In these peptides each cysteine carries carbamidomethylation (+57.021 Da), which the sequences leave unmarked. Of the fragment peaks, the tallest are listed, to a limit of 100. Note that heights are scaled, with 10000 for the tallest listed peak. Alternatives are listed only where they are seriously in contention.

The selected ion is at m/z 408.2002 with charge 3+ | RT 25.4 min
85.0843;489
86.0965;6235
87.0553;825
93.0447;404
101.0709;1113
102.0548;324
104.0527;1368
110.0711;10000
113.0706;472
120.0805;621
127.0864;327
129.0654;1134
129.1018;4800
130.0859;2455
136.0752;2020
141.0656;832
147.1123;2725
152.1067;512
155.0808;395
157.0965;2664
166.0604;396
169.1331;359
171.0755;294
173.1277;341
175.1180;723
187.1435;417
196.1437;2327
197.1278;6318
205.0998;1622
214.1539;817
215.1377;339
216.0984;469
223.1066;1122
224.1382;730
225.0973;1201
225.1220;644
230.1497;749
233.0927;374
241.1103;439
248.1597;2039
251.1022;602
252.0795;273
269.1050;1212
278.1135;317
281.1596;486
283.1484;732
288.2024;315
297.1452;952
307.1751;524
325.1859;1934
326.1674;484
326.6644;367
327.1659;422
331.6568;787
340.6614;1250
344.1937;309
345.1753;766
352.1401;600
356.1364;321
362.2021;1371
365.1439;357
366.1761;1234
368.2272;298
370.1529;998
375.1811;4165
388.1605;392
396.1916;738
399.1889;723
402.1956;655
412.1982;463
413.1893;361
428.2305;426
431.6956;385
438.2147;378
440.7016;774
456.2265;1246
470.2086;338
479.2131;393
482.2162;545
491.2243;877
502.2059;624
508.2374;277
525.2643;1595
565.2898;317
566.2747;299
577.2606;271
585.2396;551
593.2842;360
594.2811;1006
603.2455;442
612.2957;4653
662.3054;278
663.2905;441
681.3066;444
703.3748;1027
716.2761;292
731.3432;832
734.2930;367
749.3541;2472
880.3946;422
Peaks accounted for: 147.1123 y1 | 248.1597 y2 | 362.2021 y3 | 525.2643 y4 | 612.2957 y5 | 749.3541 y6 | 375.1811 y6 2+ | 880.3946 y7 | 440.7016 y7 2+ | 491.2243 y8 2+ | 129.1018 y1-H2O | 130.0859 y1-NH3 | 230.1497 y2-H2O | 344.1937 y3-H2O | 345.1753 y3-NH3 | 508.2374 y4-NH3 | 731.3432 y6-H2O | 366.1761 y6-H2O 2+ | 431.6956 y7-H2O 2+ | 482.2162 y8-H2O 2+ | 224.1382 b2-H2O | 225.1220 b2-NH3 | 325.1859 b3-H2O | 326.1674 b3-NH3 | 456.2265 b4-H2O | 593.2842 b5-H2O | 297.1452 b5-H2O 2+ | 681.3066 b6-NH3 | 340.6614 b6-H2O 2+ | 479.2131 b8-H2O 2+ | 101.0709 a1 | 214.1539 a2 | 402.1956 precursor-H2O 3+ | 187.1435 LT-CO internal | 197.1278 LT-H2O internal | 205.0998 TM-CO internal | 215.1377 LT internal | 216.0984 NT internal | 223.1066 SY-CO internal | 225.0973 HS internal | 233.0927 TM internal | 241.1103 MH-CO internal | 251.1022 SY internal | 269.1050 MH internal | 278.1135 YN internal | 352.1401 TMH-H2O internal | 356.1364 MHS internal | 365.1439 SYN internal | 370.1529 TMH internal | 388.1605 HSY internal | 502.2059 HSYN internal | 86.0965 imm(L/I) | 87.0553 imm(N) | 104.0527 imm(M) | 110.0711 imm(H) | 136.0752 imm(Y)
Sequences that fit:
1) QLTMHSYNTK | 99%
Elemental formula: C52H83N15O17S
Precursor error: -2.0 ppm
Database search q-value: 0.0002
From protein: Guanylate cyclase (MEDL_20073, A0A8S3RGD5)
Protein positions: 460-469
Organism: Mytilus edulis
Measured neutral mass: 1221.579 Da
Order taken from the database: Q1-L2

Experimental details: Sample from Mytilus edulis. Sample details: material: digestive gland mitochondria; extract: phosphoprotein enrichment; treatment: normoxic control. For digestion, trypsin was used. MS/MS acquired on Q Exactive.